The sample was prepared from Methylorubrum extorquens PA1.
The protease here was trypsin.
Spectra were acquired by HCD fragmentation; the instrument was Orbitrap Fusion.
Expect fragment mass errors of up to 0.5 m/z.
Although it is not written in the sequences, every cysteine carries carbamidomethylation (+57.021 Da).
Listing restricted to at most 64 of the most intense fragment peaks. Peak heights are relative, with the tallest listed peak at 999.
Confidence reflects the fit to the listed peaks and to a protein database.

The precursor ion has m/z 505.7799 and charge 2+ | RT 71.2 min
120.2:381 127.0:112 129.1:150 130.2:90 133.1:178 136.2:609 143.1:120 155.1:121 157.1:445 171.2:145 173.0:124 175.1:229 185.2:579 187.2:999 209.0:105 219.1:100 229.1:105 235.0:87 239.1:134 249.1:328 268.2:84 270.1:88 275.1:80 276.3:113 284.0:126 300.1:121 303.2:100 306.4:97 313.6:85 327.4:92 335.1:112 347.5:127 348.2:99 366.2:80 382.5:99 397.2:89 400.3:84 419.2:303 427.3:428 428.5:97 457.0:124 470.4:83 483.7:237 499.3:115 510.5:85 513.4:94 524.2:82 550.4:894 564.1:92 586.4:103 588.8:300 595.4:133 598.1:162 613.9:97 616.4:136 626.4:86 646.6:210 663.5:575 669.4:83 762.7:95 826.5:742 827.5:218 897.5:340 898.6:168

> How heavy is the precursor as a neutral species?
The calculation (m/z − 1.00728) × 2 returns 1009.545 Da.

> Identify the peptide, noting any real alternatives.
* IAYLMLMR	0.99

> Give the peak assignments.
175.1 = y1; 419.2 = y3; 550.4 = y4; 663.5 = y5; 826.5 = y6; 897.5 = y7; 185.2 = b2; 348.2 = b3; 157.1 = a2 or y1-18; 136.2 = immonium Y; 827.5 = y6 13C; 898.6 = y7 13C

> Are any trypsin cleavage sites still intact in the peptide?
It has none.

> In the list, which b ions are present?
b2 and b3.

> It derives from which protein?
MOSC domain-containing protein (KEC54_13175, A0AAX3WLF3), residues 62 to 69 (shared; other genes: 2).

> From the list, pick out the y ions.
y1, y3, y4, y5, y6 and y7.